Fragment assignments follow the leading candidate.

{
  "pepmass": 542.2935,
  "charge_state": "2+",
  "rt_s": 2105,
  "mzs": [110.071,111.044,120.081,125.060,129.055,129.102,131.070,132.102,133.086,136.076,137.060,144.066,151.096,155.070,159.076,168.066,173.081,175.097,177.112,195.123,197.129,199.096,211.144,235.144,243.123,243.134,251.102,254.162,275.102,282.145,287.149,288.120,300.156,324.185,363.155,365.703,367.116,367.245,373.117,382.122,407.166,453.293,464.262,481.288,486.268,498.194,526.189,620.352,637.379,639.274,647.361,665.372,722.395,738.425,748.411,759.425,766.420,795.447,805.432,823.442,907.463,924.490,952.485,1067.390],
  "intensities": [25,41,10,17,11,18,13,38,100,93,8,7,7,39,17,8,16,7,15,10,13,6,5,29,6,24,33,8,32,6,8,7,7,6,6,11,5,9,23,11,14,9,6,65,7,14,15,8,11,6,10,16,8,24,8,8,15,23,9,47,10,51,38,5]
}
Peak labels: y1 = 132.102, y2-H2O = 243.134, b2 = 254.162, internal-TGE = 288.120, y3-H2O = 300.156, b6-H2O²⁺ = 324.185, b3 = 367.245, a4 = 453.293, b4-NH3 = 464.262, b4 = 481.288, a6 = 637.379, b6-H2O = 647.361, b6 = 665.372, a7 = 738.425, b7-H2O = 748.411, b7 = 766.420, a8 = 795.447, b8-H2O = 805.432, b8 = 823.442, a9 = 924.490, b9 = 952.485
Call: RPINPSTGEL
Estimated probability: 99%
Also possible: none
Mods: none | Elemental formula: C46H78N14O16 | Calculated monoisotopic mass: 1082.5720 Da | Bond coverage: 7 of 9 | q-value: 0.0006 | Neutral mass: 1082.572 Da

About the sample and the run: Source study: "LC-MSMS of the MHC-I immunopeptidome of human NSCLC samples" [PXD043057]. Taxon: Homo sapiens. There was no protease digestion in this experiment. Instrument = orbitrap.